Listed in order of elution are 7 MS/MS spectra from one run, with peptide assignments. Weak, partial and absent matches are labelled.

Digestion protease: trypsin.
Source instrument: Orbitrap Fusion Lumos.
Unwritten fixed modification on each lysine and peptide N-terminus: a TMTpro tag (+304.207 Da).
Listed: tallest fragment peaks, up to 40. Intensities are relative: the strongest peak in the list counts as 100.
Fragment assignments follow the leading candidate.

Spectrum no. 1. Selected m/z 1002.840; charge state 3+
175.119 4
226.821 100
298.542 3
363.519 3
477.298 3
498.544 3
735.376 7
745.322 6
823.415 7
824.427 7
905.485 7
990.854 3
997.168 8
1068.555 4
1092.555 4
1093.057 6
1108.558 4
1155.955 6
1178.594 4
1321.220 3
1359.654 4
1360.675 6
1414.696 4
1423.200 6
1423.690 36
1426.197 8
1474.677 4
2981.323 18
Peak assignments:
y1 +R	175.119
y7	735.376
y9 +GI	905.485
y10 +Y	1068.555
y12 +QY	1359.654
y13 +N(+0.98)	1474.677
y16^2+ +YNK	1092.555
y18^2+ +GD	1178.594
b2 +TA	477.298
b6	823.415
b10^2+	824.427
precursor-17^3+	997.168
y16^2+ isotope	1093.057
Sequence: TASSGDYNKN(+0.98)QYYGITAGPAYR [0.75]; or TASSGDYN(+0.98)KNQYYGITAGPAYR [0.10]
The doubt is over which residue is modified.
Observed mass: 3005.498 Da

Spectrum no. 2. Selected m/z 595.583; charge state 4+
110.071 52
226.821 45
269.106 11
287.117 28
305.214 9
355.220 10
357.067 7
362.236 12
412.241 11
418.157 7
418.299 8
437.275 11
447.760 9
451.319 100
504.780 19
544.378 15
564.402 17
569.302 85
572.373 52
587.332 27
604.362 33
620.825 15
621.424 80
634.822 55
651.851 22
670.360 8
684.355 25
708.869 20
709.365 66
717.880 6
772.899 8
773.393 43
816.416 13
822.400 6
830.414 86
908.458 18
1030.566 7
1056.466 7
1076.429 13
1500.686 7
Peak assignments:
y1 +K	451.319
y2 +I	564.402
y3 +G	621.424
b1 +L	418.299
b3 +AD	604.362
b5^2+ +LR	437.275
b8^2+ +GQN(+0.98)	587.332
b9^2+ +E	651.851
b10^2+ +D	709.365
b11^2+ +Q	773.393
b12^2+ +N	830.414
b14^2+ +VG	908.458
whole tag	305.214
Sequence: LADLRGQN(+0.98)EDQNVGIK [0.65]; or LADLRGQ(+0.98)NEDQNVGIK [0.30]
The doubt is over which residue is modified.
Observed mass: 2378.303 Da

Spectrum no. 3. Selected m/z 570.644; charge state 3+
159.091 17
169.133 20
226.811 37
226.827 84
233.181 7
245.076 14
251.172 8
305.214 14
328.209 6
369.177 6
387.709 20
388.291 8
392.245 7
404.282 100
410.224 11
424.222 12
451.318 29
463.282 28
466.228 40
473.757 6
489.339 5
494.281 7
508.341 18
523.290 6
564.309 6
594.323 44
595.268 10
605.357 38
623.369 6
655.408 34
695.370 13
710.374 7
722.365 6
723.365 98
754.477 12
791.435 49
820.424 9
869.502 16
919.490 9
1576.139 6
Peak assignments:
y1 +K	451.318
y2 +G	508.341
y3 +N(-17.03)	605.357
y4 +W	791.435
y6^2+ +PV	494.281
b1 +S	392.245
b2 +A	463.282
b3 +M	594.323
b4 +E	723.365
b5 +P	820.424
b6 +V	919.490
y4-17^2+	387.709
a4	695.370
imm. W	159.091
whole tag	305.214
Sequence: SAMEPVWN(-17.03)GK [0.75]
Observed mass: 1708.910 Da

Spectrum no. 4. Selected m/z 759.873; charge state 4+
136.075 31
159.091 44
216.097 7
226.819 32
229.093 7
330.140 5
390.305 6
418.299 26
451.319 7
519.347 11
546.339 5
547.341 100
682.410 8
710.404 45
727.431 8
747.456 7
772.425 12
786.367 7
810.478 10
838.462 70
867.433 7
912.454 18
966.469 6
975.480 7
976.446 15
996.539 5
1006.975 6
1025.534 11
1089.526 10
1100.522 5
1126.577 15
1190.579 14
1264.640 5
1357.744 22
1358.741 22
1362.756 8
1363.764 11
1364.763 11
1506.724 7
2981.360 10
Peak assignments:
y9	976.446
y10 +I	1089.526
y11 +T	1190.579
y19^2+	1006.975
b1 +L	418.299
b2 +E	547.341
b3 +Y	710.404
b4 +Q	838.462
y9-64	912.454
y10-64	1025.534
y11-64	1126.577
y15-64	1506.724
a1	390.305
a2	519.347
a3	682.410
TN internal	216.097
NN internal	229.093
TNN internal	330.140
imm. Y	136.075
imm. W	159.091
Sequence: LEYQWTNNIGDAHTIGTRPDNGM(+15.99)L [0.85]
Modified residues: oxidation on M23 | Elemental formula: C125[13C]7H203N35[15N]2O43S | Matched intensity: 69% | Observed mass: 3035.463 Da

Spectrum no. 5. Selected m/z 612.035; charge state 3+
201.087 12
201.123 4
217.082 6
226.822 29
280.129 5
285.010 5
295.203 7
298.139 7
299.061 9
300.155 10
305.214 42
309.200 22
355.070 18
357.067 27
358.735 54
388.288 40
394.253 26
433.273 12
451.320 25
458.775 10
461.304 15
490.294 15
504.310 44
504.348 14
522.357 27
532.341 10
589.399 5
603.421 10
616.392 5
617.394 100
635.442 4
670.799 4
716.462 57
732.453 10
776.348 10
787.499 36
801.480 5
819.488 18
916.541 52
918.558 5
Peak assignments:
y1 +K	451.320
y2 +A	522.357
y4 +E(-18.01)V	732.453
y5 +S	819.488
y6 +V	918.558
b1 +Q	433.273
b2 +A	504.310
b3 +I	617.394
b4 +V	716.462
b5 +A	787.499
b6 +E	916.541
y2-18	504.348
y5-18	801.480
a3	589.399
AE internal	201.087
VSE(-18.01)-18 internal	280.129
VSE(-18.01) internal	298.139
VAE internal	300.155
whole tag	305.214
Sequence: QAIVAEVSE(-18.01)VAK [0.40]; or QAIVAEVS(-18.01)EVAK [0.40]
The doubt is over which residue is modified.
Observed mass: 1833.083 Da

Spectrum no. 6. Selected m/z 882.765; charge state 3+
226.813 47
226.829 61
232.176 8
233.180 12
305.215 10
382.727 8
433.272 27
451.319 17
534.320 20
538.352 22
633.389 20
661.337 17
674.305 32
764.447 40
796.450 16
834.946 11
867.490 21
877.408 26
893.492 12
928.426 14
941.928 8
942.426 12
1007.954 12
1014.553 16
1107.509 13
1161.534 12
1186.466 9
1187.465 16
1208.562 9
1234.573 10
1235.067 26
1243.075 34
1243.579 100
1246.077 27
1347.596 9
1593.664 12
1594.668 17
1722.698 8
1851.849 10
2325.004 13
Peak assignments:
y1 +K	451.319
y2 +S	538.352
y4 +PE	764.447
y4^2+	382.727
y5 +E	893.492
y7 +MD(+21.98)	1161.534
y9 +GE	1347.596
y9^2+	674.305
y17^2+	1107.509
b1 +Q	433.272
b2 +T	534.320
b3 +V	633.389
b4 +Y	796.450
b5 +A	867.490
b6 +F	1014.553
whole tag	305.215
Sequence: QTVYAFLGDGEMDEPESK plus a sodium ion in place of a proton (+21.982 Da), site not determined [0.90]
Observed mass: 2645.273 Da

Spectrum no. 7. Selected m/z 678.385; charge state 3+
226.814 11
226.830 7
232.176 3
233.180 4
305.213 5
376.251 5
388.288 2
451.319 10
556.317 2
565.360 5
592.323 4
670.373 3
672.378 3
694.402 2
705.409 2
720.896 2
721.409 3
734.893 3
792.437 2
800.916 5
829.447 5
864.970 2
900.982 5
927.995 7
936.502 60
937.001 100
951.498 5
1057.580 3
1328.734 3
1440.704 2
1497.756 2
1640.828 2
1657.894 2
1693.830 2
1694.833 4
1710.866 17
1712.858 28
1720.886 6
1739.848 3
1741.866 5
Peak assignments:
y1 +K	451.319
y3 +GG	565.360
y4 +E	694.402
y7 +IVE(+21.98)	1057.580
y10 +SAL	1328.734
y11^2+ +I	721.409
y13 +SE	1657.894
y13^2+	829.447
b1 +A	376.251
b3 +SE	592.323
b4 +I	705.409
b5 +S	792.437
precursor-18^3+	672.378
whole tag	305.213
Sequence: ASEISALIVEEGGK, carrying a sodium ion in place of a proton (+21.982 Da) at an undetermined site [0.40]
Observed mass: 2032.133 Da